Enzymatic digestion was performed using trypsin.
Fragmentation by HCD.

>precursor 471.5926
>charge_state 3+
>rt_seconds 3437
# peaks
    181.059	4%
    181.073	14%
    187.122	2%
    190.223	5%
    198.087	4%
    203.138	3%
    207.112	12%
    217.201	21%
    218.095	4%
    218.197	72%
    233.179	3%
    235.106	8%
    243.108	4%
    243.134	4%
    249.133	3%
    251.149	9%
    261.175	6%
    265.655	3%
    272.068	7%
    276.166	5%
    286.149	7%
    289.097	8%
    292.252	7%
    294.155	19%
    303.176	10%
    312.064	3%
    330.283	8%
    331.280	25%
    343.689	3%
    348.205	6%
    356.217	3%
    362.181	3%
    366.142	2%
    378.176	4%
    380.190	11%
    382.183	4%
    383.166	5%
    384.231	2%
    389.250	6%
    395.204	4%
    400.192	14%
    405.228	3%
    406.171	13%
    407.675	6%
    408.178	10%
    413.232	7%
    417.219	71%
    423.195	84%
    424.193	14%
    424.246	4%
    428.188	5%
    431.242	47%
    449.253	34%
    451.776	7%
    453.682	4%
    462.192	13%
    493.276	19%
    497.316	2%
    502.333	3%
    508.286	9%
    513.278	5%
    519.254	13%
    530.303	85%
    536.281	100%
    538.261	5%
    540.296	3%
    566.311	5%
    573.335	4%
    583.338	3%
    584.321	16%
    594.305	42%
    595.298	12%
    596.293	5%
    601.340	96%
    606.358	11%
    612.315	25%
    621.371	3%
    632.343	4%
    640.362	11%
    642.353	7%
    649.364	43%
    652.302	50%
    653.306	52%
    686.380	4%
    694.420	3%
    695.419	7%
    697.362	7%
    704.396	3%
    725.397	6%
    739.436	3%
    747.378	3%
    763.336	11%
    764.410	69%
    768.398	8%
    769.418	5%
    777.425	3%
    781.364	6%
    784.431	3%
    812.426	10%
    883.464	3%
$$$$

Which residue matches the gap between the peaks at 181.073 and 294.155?
The gap equals 113.082 and corresponds to leucine or isoleucine (L/I), which has a residue mass of 113.084.

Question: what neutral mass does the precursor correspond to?
Result 1411.756 Da; calc: (m/z − 1.00728) × 3.

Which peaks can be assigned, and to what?
y(2) at 303.176; y(3) at 417.219; y(4) at 530.303; y(4)++ at 265.655; y(5) at 601.340; b(1) at 181.073; b(2) at 294.155; b(3) at 423.195; b(4) at 536.281; b(5) at 649.364; b(6) at 812.426; b(7) at 883.464; y(2)-NH3 at 286.149; y(3)-NH3 at 400.192; y(4)-NH3 at 513.278; y(6)-NH3 at 747.378; a(3) at 395.204; a(4) at 508.286; a(5) at 621.371; a(6) at 784.431; YA-CO internal at 207.112; YA internal at 235.106; NQ internal at 243.108; LE internal at 243.134; LEI internal at 356.217

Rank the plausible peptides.
#1 [+43.0058]-HLEIIYAINQR [0.99]

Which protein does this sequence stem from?
Glycogen phosphorylase, brain form (PYGB, P11216), residues 400 to 410.

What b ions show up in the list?
b1, b2, b3, b4, b5, b6 and b7.

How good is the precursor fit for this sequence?
Error in ppm: -0.9 (calculated m/z 471.5930).